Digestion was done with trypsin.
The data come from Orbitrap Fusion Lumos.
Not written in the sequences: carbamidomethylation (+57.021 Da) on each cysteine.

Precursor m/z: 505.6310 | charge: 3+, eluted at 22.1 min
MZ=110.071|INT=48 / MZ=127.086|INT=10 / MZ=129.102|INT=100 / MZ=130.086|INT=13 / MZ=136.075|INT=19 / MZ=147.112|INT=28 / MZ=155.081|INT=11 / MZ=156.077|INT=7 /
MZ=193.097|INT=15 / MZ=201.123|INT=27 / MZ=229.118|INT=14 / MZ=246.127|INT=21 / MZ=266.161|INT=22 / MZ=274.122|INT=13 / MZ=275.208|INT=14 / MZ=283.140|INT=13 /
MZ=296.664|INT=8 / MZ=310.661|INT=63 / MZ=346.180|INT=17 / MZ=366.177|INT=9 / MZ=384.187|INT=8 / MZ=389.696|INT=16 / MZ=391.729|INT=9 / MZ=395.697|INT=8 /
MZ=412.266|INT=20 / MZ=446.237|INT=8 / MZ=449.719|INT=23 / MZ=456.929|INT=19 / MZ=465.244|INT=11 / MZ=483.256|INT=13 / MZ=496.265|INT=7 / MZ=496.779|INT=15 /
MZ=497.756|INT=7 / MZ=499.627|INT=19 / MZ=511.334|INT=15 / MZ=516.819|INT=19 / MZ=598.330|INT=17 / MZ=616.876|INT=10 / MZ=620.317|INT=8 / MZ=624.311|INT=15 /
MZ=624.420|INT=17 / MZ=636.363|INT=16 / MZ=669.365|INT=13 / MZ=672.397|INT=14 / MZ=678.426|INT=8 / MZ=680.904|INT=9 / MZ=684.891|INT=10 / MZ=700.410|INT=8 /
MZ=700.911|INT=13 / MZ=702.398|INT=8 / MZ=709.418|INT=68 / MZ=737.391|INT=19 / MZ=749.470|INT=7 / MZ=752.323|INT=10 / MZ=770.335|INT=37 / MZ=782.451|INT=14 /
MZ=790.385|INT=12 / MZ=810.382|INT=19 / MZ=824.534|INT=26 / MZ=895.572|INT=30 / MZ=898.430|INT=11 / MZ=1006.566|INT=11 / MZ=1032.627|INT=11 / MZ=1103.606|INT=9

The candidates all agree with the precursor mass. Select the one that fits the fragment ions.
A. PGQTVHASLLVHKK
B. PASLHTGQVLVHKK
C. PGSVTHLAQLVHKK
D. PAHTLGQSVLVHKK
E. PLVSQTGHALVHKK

Choice A (PGQTVHASLLVHKK).

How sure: 0.99
Matched peaks: imm(H) = 110.071 | a2 = 127.086 | y1-H2O = 129.102 | y1-NH3 = 130.086 | y1 = 147.112 | b2 = 155.081 | TV internal = 201.123 | HK internal = 266.161 | y2 = 275.208 | b3 = 283.140 | b6 2+ = 310.661 | b7 2+ = 346.180 | b4-H2O = 366.177 | b4 = 384.187 | b8 2+ = 389.696 | y3 = 412.266 | b9 2+ = 446.237 | b5-H2O = 465.244 | b5 = 483.256 | precursor-H2O 3+ = 499.627 | y4 = 511.334 | y9 2+ = 516.819 | y11 2+ = 616.876 | b6 = 620.317 | y5 = 624.420 | y12-NH3 2+ = 672.397 | y12 2+ = 680.904 | b13 2+ = 684.891 | y13-H2O 2+ = 700.410 | y13-H2O 2+ 13C = 700.911 | y13 2+ = 709.418 | y7 = 824.534 | y8 = 895.572 | y9 = 1032.627